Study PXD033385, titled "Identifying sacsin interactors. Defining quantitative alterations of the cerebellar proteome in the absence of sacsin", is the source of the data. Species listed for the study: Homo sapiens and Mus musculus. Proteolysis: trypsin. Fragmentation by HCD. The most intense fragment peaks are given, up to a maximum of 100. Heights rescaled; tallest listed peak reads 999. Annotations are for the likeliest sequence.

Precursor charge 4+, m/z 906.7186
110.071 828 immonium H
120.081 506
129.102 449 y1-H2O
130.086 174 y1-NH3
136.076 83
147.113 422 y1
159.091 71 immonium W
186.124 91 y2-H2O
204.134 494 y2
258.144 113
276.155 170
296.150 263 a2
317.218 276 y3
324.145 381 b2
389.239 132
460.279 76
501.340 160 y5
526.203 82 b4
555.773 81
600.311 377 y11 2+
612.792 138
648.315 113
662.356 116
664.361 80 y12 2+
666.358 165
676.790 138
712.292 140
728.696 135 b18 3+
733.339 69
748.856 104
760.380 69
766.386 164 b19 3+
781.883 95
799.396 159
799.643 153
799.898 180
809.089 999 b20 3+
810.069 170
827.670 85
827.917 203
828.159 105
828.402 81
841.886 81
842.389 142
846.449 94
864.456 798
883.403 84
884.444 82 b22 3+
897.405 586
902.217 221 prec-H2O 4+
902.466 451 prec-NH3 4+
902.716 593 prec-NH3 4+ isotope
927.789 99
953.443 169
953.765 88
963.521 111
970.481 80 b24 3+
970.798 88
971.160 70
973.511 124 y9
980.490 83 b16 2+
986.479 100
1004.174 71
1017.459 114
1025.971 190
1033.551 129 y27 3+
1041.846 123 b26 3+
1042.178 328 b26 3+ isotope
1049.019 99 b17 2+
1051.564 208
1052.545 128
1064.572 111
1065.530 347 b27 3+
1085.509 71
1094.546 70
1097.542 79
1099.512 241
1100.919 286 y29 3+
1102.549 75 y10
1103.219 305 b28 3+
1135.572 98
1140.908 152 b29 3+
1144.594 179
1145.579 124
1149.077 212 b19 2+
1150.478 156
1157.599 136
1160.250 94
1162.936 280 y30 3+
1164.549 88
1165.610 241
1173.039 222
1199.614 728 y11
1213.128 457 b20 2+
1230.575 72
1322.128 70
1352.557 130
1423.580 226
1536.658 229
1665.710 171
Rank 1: HWSDMLANPRRPIAQWHSLKPEEEVDALLGK (firm)
Modifications: none
Formula: C162H251N47O46S
Calculated monoisotopic mass: 3622.8467 Da
Error: -0.4 ppm
Precursor neutral mass: 3622.845 Da
Residues the ladder does not order: S3-D4, M5-W16, V25-D26
Probably co-isolated: HDREGLLSMANAGPNTNGSQFFITTVPTPHLDGK (4+, m/z 906.45): y6 666.36, y8 864.46, y9 963.52, y10 1064.57